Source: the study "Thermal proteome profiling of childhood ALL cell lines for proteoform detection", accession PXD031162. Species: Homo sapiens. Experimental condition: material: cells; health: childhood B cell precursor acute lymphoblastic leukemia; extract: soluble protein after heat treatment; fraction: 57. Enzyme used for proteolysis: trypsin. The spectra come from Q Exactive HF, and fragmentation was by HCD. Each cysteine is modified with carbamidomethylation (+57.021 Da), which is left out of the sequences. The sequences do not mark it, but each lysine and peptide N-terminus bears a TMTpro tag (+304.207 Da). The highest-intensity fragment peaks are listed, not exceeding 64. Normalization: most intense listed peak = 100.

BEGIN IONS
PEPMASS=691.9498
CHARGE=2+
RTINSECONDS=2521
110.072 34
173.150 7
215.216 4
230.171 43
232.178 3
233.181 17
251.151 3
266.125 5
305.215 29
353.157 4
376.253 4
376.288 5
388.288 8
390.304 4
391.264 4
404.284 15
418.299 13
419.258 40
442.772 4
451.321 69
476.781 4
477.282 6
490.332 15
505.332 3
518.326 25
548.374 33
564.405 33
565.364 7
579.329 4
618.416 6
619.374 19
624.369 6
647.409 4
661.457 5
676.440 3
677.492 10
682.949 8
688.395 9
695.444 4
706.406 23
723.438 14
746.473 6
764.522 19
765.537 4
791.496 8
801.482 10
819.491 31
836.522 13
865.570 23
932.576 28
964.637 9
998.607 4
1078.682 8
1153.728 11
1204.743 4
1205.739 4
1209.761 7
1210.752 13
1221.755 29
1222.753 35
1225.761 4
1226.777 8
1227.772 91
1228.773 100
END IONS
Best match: NVTSLLK
Probability: 99%
Modified residues: only the fixed ones; Precursor error: +4.4 ppm; Intensity explained: 40%; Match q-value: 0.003; Measured neutral mass: 1381.885 Da; Stretches of unproven order: none
Peaks accounted for:
305.22: tag ion
391.26: a1+
419.26: b1+
451.32: y1+
490.33: a2+
518.33: b2+
564.41: y2+
619.37: b3+
677.49: y3+
682.95: precursor-H2O++
688.40: b4-H2O+
706.41: b4+
764.52: y4+
791.50: a5+
801.48: b5-H2O+
819.49: b5+
865.57: y5+
932.58: b6+
964.64: y6+